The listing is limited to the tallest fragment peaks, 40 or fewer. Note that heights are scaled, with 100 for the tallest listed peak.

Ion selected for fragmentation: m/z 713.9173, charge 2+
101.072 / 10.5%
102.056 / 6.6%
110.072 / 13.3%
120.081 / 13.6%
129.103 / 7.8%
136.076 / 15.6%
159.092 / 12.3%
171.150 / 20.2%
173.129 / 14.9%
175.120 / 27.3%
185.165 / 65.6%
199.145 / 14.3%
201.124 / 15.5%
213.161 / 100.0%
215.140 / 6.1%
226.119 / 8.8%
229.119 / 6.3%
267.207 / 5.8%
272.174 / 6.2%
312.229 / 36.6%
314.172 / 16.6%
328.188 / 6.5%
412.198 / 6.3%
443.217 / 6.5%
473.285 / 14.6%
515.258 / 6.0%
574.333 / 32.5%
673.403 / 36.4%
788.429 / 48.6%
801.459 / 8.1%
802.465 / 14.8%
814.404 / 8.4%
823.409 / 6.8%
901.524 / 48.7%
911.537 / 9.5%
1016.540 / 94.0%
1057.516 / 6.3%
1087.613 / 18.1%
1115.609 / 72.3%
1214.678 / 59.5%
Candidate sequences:
#1 LVVVDLDVTGGALR, 0.99
Chemical formula: C63H111N17O20; Explained intensity: 74%; Bonds covered: 8 of 13; Protein match: Octanoyltransferase LipM (lipM, A0ABY3YV98); Protein's organism: Streptomyces rimosus; Stretches of unproven order: L1-V2, D5-L6, G10-L13
Annotated peaks: 175.120 y1, 473.285 y5, 574.333 y6, 673.403 y7, 788.429 y8, 1016.540 y10, 1115.609 y11, 1214.678 y12, 213.161 b2, 312.229 b3, 185.165 a2, 171.150 int VV-CO, 173.129 int VT-CO, 199.145 int VV, 201.124 int VT, 229.119 int DL, 314.172 int VVD, 328.188 int VDL, 443.217 int VDLD

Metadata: Organism: Streptomyces rimosus subsp. rimosus. Sample conditions: material: cells. For digestion, trypsin was used. The peptides were measured on Q Exactive HF. Fragment m/z values are singly charged equivalents where a charge could be assigned, and as recorded otherwise.